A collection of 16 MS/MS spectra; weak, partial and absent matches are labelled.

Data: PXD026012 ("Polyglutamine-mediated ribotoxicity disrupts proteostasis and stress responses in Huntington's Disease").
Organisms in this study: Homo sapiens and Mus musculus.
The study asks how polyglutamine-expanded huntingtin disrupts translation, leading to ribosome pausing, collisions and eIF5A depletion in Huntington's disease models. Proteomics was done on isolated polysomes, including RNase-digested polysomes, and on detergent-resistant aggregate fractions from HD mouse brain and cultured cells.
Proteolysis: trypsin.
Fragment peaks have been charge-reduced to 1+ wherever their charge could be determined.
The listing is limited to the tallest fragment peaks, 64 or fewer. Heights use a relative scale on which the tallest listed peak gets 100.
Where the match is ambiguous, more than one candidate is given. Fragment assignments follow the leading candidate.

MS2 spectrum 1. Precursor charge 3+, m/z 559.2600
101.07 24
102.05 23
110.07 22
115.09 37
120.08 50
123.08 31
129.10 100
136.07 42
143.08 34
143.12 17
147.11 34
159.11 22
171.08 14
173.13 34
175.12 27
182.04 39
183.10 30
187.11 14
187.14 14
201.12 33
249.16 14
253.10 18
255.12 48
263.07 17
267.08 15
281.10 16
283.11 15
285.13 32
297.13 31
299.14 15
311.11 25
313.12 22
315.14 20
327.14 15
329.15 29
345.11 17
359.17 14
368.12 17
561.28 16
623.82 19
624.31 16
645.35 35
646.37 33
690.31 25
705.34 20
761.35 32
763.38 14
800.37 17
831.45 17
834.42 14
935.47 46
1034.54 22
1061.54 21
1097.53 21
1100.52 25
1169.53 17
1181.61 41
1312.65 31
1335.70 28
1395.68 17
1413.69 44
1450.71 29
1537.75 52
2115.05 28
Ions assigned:
147.11 → y1+
763.38 → y7+
834.42 → y8+
935.47 → y9+
1034.54 → y10+
1181.61 → y11+
1312.65 → y12+
1413.69 → y13+
263.07 → b2+
129.10 → y1-H2O+
201.12 → y2-NH3+
1395.68 → y13-H2O+
120.08 → imm F
ID: DM(+15.99)TMFVTASKDNTAK
ID confidence: very likely, 95%
Elemental formula: C69H114N18O26S2
Explained intensity: 27%
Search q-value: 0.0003

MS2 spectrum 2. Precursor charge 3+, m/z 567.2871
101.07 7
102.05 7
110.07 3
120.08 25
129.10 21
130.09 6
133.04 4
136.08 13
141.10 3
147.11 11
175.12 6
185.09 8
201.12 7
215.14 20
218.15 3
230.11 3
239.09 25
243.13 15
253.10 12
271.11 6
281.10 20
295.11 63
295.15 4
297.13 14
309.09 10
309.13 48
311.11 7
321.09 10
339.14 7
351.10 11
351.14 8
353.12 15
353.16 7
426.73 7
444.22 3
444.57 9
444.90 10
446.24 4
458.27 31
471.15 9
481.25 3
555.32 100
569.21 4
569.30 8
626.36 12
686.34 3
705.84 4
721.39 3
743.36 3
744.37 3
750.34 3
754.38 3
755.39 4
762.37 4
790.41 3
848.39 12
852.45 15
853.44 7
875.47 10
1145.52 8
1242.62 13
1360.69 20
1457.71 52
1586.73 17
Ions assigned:
175.12 → y1+
458.27 → y4+
555.32 → y5+
626.36 → y6+
852.45 → y8+
426.73 → y8++
1457.71 → y13+
1586.73 → y14+
243.13 → b2+
848.39 → b7+
1145.52 → b10+
215.14 → a2+
446.24 → internal-GPKY
102.05 → imm E
133.04 → imm C(cam)
136.08 → imm Y
ID: IEC(+57.02)GPKYPEAPPSVR
ID confidence: near certain, 99%
Elemental formula: C75H118N20O23S
Explained intensity: 39%
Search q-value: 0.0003

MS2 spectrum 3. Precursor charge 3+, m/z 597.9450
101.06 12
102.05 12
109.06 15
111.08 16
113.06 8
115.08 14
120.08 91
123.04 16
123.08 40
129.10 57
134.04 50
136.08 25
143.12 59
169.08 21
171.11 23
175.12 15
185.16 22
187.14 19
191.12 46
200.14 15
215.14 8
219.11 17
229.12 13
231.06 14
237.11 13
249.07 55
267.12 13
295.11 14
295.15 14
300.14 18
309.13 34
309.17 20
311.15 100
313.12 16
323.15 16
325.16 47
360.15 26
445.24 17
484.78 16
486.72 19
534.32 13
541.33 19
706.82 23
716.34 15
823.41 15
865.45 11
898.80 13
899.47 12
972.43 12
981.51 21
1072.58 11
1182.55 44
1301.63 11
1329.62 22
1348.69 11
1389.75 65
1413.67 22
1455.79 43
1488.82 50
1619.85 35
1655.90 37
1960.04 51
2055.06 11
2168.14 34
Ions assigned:
134.04 → y1+
249.07 → y2+
823.41 → b6+
1182.55 → b9+
1329.62 → b10+
231.06 → y2-H2O+
706.82 → b11-H2O++
1301.63 → a10+
360.15 → internal-PFD
102.05 → imm E
120.08 → imm F
ID: FRKDFEPFDFTLDD
ID confidence: very likely, 90%
Elemental formula: C84H114N18O26
Explained intensity: 22%
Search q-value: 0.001
Protein's organism: Mus musculus

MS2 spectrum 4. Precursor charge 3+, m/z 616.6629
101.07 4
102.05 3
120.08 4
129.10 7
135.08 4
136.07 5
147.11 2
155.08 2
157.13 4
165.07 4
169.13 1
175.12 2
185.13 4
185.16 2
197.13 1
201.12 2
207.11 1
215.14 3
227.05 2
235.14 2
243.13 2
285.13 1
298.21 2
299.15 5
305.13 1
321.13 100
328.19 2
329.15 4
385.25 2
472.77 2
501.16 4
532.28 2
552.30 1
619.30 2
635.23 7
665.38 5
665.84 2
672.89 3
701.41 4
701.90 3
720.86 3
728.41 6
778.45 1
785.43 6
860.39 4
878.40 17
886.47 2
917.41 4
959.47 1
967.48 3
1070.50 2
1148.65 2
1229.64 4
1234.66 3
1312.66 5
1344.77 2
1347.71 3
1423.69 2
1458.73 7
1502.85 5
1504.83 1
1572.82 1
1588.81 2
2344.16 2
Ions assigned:
147.11 → y1+
552.30 → y4+
665.38 → y5+
778.45 → y6+
243.13 → b2+
1070.50 → b10+
1588.81 → b14+
129.10 → y1-H2O+
215.14 → a2+
101.07 → imm Q
102.05 → imm E
136.07 → imm Y
ID: LEQKGAEADQIIEYLK
ID confidence: very likely, 90%
Elemental formula: C82H134N20O28
Explained intensity: 13%
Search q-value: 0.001

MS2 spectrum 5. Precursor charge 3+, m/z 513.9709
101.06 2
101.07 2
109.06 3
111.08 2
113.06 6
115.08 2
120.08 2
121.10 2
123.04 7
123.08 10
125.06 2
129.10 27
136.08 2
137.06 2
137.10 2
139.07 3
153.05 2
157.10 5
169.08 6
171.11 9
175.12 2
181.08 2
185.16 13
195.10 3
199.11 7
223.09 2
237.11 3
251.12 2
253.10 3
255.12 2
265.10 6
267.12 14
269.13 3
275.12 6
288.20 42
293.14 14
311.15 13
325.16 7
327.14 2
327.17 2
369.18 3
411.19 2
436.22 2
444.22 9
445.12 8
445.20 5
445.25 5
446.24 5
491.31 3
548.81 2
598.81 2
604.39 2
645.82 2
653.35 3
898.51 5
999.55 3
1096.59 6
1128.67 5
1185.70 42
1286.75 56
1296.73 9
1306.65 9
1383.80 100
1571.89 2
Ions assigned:
175.12 → y1+
288.20 → y2+
491.31 → y8++
1185.70 → y10+
1286.75 → y11+
1383.80 → y12+
157.10 → b2+
129.10 → a2+
171.11 → internal-PT-CO
199.11 → internal-PT
120.08 → imm F
ID: GVPTGFVLPIRDIR
ID confidence: very likely, 95%
Elemental formula: C71H118N20O18
Explained intensity: 55%
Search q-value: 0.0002
Protein's organism: Mus musculus

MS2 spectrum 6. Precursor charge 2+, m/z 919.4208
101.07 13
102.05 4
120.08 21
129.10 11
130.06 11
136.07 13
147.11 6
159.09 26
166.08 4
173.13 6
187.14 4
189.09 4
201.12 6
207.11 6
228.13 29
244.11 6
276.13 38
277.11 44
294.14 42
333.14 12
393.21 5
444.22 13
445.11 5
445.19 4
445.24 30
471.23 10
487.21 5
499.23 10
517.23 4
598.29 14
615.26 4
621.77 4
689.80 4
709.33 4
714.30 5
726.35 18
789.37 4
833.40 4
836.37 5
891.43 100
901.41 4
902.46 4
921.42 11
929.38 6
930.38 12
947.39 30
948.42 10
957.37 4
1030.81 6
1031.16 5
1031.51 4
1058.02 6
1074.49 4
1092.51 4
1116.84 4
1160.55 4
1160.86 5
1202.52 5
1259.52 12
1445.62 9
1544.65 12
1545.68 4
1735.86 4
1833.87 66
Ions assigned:
166.08 → y1+
294.14 → y2+
393.21 → y3+
891.43 → y8+
189.09 → b2+
333.14 → b4+
947.39 → b10+
1202.52 → b13+
1445.62 → b15+
276.13 → y2-H2O+
277.11 → y2-NH3+
714.30 → b8-H2O+
929.38 → b10-H2O+
930.38 → b10-NH3+
228.13 → internal-VQ
244.11 → internal-GW
444.22 → internal-TGWV
487.21 → internal-PSSQS
499.23 → internal-PGTGW
598.29 → internal-PGTGWV
101.07 → imm Q
120.08 → imm F
159.09 → imm W
ID: STGSPSSQSQPGTGWVQF
ID confidence: very likely, 90%
Elemental formula: C79H116N22O29
Explained intensity: 57%
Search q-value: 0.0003
Protein's organism: Mus musculus

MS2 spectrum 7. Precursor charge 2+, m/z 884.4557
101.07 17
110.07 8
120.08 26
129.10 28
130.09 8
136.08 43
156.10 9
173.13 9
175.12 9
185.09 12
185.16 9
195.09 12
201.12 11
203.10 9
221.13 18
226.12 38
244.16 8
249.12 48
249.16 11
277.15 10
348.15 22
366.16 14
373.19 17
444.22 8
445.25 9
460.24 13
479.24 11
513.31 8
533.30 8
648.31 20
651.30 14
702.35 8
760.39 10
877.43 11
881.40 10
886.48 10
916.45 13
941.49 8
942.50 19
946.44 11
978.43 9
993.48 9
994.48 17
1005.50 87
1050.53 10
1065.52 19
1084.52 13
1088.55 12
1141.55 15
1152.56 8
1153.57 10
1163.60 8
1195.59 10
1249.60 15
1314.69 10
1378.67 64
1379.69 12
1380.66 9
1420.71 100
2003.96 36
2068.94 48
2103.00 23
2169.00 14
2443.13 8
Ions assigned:
1195.59 → y11+
1420.71 → y13+
760.39 → y14++
249.12 → b2+
445.25 → b4+
702.35 → b6-H2O+
1249.60 → b11-NH3+
221.13 → a2+
373.19 → internal-PQF
101.07 → imm Q
120.08 → imm F
ID: TFVPQFQEAAFANGKL
ID confidence: very likely, 90%
Elemental formula: C83H122N20O23
Explained intensity: 24%
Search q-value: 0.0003

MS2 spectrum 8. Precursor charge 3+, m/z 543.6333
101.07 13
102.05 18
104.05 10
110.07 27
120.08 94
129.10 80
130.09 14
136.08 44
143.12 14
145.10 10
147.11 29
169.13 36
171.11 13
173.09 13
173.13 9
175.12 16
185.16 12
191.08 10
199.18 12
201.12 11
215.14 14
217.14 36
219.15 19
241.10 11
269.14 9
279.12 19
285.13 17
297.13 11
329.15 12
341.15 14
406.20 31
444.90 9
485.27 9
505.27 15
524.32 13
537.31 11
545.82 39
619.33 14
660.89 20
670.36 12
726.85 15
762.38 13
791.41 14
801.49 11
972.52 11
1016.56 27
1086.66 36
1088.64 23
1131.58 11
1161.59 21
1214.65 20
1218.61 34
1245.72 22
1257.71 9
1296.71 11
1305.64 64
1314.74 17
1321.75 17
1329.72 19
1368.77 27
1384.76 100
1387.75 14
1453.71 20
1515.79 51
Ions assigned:
147.11 → y1+
145.10 → y3++
670.36 → y6+
1368.77 → y13+
1515.79 → y14+
129.10 → y1-H2O+
130.09 → y1-NH3+
201.12 → y2-NH3+
102.05 → imm E
104.05 → imm M
110.07 → imm H
ID: LM(+15.99)GLEALKSHIMAAK
ID confidence: toss-up, 45%
Other possibilities: LMGLEALKSHIM(+15.99)AAK, toss-up, 40%

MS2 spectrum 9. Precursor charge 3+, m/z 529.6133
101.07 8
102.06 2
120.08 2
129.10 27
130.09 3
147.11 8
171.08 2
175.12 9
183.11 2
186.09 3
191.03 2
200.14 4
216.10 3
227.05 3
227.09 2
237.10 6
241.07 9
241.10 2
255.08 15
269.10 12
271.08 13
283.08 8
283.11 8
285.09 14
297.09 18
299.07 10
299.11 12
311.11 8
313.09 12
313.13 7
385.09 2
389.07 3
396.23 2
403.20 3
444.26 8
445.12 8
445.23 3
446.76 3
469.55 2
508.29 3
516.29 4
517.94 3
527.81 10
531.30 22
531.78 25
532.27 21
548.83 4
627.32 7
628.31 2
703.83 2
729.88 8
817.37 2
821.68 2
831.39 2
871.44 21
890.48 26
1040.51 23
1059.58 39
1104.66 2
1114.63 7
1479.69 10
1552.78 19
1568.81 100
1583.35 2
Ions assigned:
175.12 → y1+
403.20 → y3+
516.29 → y4+
508.29 → y8++
1114.63 → y9+
729.88 → y12++
216.10 → b2+
101.07 → a1+
102.06 → imm E
ID: QSEQVEKNKINNR
ID confidence: very likely, 90%
Elemental formula: C64H111N23O24
Explained intensity: 7%
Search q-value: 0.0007

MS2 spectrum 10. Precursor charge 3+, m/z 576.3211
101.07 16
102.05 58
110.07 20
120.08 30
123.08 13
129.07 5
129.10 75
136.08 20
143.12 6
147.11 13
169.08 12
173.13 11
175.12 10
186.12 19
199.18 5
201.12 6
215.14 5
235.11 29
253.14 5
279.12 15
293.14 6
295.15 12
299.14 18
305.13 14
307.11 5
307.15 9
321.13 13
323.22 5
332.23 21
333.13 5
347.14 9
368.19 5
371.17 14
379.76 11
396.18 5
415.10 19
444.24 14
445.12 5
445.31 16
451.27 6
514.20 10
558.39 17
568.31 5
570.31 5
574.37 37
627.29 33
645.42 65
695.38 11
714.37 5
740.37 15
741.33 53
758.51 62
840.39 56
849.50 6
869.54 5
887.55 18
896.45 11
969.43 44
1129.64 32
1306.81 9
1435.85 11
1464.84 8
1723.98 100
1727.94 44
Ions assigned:
147.11 → y1+
332.23 → y3+
445.31 → y4+
558.39 → y5+
645.42 → y6+
323.22 → y6++
758.51 → y7+
379.76 → y7++
887.55 → y8+
1464.84 → y13+
514.20 → b4+
627.29 → b5+
741.33 → b6+
371.17 → b6++
840.39 → b7+
969.43 → b8+
129.10 → y1-H2O+
869.54 → y8-H2O+
235.11 → a2+
570.31 → precursor-H2O+++
173.13 → internal-LS-CO
186.12 → internal-GK
201.12 → internal-LS
102.05 → imm E
110.07 → imm H
120.08 → imm F
ID: DFNHINVELSLLGKK
ID confidence: near certain, 99%
Elemental formula: C78H127N21O23
Explained intensity: 56%
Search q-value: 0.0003

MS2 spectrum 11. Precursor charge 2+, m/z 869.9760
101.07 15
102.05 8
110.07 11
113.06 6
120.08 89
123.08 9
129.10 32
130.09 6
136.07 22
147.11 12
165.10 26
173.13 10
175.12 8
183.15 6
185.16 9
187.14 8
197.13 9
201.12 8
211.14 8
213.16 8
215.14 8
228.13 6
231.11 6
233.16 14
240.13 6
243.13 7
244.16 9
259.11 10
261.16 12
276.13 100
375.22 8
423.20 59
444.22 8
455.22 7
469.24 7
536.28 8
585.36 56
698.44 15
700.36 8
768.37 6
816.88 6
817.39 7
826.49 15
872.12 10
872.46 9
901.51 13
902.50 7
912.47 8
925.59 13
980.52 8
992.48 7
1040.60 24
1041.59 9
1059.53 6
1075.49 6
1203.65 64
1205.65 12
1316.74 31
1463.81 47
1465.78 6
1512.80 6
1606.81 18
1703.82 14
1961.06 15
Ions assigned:
147.11 → y1+
375.22 → y3+
585.36 → y5+
698.44 → y6+
826.49 → y7+
1040.60 → y9+
1203.65 → y10+
1316.74 → y11+
276.13 → b2+
423.20 → b3+
536.28 → b4+
1463.81 → b12+
129.10 → y1-H2O+
130.09 → y1-NH3+
259.11 → b2-NH3+
183.15 → internal-LP-CO
185.16 → internal-IV-CO
211.14 → internal-LP
213.16 → internal-IV
228.13 → internal-VQ
233.16 → internal-FL-CO
261.16 → internal-FL
101.07 → imm Q
102.05 → imm E
120.08 → imm F
136.07 → imm Y
ID: FQFLYDVQLPIVEK
ID confidence: near certain, 99%
Elemental formula: C85H127N17O22
Explained intensity: 66%
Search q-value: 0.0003
Protein's organism: Mus musculus

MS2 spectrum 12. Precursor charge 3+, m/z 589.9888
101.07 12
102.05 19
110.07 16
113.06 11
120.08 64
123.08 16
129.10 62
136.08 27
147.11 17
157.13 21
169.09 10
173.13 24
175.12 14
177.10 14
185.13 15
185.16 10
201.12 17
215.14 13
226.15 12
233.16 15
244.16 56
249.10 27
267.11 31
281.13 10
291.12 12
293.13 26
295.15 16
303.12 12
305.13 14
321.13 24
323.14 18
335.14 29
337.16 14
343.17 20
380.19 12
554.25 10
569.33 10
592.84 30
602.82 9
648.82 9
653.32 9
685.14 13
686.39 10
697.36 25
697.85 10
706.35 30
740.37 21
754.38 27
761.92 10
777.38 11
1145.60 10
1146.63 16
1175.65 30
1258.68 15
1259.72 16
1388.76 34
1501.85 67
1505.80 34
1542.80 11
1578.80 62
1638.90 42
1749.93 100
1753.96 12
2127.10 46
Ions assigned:
147.11 → y1+
244.16 → y2+
1146.63 → y9+
1259.72 → y10+
1388.76 → y11+
1501.85 → y12+
1638.90 → y13+
267.11 → b2+
380.19 → b3+
706.35 → b11++
129.10 → y1-H2O+
226.15 → y2-H2O+
249.10 → b2-H2O+
697.36 → b11-H2O++
697.85 → b11-NH3++
754.38 → b12-NH3++
102.05 → a1+
110.07 → imm H
120.08 → imm F
ID: EHLELFWSRVNIPK
ID confidence: near certain, 99%
Elemental formula: C83H126N22O21
Explained intensity: 40%
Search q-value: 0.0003

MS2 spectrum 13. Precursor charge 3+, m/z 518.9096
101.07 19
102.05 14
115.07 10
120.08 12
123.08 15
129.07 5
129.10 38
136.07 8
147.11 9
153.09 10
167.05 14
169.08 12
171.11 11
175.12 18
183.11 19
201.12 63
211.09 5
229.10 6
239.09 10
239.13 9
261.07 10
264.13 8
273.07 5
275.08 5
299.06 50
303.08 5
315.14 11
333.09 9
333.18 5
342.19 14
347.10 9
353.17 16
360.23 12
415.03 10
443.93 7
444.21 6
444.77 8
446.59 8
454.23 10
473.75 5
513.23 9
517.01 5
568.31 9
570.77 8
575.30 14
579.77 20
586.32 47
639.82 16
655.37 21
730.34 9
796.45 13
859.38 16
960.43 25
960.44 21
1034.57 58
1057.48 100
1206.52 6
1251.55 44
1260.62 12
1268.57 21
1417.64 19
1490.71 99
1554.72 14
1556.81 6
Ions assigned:
147.11 → y1+
454.23 → y8++
575.30 → y10++
639.82 → y11++
129.10 → y1-H2O+
239.13 → y4-NH3++
1260.62 → y11-H2O+
513.23 → precursor-NH3+++
1554.72 → precursor+
102.05 → imm E
ID: M(+15.99)EELEAGRELM(+15.99)SK
ID confidence: very likely, 90%
Elemental formula: C62H107N17O25S2
Explained intensity: 13%
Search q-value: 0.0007
Protein's organism: Mus musculus

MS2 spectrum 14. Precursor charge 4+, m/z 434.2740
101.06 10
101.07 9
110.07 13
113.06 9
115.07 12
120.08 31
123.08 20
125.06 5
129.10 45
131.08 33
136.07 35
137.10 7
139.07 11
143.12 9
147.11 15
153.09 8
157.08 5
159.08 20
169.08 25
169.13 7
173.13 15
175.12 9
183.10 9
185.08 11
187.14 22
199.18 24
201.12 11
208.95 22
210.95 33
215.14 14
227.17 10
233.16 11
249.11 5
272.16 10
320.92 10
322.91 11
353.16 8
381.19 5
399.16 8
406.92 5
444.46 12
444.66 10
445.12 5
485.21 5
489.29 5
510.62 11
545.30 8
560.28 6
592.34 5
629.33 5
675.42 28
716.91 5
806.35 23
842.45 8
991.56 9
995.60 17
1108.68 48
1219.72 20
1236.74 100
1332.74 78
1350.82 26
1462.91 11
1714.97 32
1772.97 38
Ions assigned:
147.11 → y1+
995.60 → y9+
1108.68 → y10+
1236.74 → y11+
675.42 → y12++
1462.91 → y13+
159.08 → b2+
272.16 → b3+
129.10 → y1-H2O+
1219.72 → y11-NH3+
131.08 → a2+
101.07 → imm Q
ID: SALLIQLATARPRPVK
ID confidence: very likely, 90%
Elemental formula: C78H140N24O20
Explained intensity: 32%
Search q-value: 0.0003
Protein's organism: Mus musculus

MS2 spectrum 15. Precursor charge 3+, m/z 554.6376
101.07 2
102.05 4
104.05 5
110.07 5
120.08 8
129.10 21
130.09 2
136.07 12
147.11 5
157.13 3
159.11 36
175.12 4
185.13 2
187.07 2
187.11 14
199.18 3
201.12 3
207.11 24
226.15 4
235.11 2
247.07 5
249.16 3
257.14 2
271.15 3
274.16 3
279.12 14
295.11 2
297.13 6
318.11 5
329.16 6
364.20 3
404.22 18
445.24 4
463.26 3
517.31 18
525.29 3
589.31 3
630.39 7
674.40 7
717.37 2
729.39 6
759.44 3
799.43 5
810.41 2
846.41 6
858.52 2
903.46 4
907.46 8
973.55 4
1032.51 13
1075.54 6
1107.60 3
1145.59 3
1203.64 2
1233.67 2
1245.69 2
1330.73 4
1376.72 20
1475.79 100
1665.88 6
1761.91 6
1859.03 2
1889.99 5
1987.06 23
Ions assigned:
175.12 → y1+
404.22 → y3+
517.31 → y4+
630.39 → y5+
759.44 → y6+
1376.72 → y12+
1475.79 → y13+
187.11 → b2+
903.46 → b9+
1032.51 → b10+
1145.59 → b11+
799.43 → y7-NH3+
729.39 → y13-H2O++
159.11 → a2+
187.07 → internal-DA
101.07 → imm Q
102.05 → imm E
120.08 → imm F
ID: SVVARFDAGELITQR
ID confidence: near certain, 99%
Elemental formula: C72H120N22O23
Explained intensity: 52%
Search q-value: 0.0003

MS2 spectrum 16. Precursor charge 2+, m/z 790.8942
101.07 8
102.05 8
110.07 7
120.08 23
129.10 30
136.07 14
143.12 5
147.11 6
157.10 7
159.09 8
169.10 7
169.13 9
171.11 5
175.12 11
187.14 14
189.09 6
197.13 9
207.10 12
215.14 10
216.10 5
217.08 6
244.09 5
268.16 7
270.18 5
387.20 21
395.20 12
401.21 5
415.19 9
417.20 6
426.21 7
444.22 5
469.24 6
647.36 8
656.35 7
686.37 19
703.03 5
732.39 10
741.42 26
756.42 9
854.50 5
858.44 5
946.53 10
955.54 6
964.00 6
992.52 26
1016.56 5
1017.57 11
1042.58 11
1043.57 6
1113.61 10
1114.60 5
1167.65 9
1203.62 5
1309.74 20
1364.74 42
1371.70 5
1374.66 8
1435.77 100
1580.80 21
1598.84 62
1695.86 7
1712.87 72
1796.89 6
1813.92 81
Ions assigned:
207.10 → y2+
756.42 → b7+
189.09 → y2-H2O+
1113.61 → b10-NH3+
102.05 → imm E
120.08 → imm F
ID: SKLNLAEFLNEDTS
ID confidence: toss-up, 60%